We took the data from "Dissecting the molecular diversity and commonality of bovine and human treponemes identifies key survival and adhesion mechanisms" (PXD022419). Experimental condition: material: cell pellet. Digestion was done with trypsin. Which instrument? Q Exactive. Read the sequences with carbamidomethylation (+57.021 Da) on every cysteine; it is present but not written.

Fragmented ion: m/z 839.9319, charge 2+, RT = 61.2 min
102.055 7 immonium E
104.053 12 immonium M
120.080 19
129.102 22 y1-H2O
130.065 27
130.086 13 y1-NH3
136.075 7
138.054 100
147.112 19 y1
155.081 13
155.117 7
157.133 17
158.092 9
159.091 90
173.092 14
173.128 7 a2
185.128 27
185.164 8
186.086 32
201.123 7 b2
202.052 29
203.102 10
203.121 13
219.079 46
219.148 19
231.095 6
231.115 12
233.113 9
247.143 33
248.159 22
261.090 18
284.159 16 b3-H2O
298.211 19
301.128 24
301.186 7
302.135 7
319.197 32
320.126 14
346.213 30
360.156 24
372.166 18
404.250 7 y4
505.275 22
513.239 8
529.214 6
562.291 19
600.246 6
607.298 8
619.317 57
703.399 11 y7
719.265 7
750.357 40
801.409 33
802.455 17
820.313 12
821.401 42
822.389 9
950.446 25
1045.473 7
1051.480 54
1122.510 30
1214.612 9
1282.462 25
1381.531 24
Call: LSTVDM(+15.99)DVVAEVGSLK (prob. 0.90)
Modified residues: oxidation on M6
Monoisotopic mass: 1677.8495 Da
Bonds covered: 4 of 15
Protein: Flagellar motor switch protein FliM (HMPREF9195_01568, A0AA87NQV9)
Residues whose order the peaks leave open: L1-S2, T3-V9, A10-V12, G13-L15
Likely also present: AM(+15.99)TGTDGSTWNANAATEAMGGWATK, 3+, precursor 839.37. Ions: b2 219.079, y2 248.159, y3 319.197, b3 320.126, y4 505.275, y6 619.317, y7 750.357, y8 821.401, y10 1051.480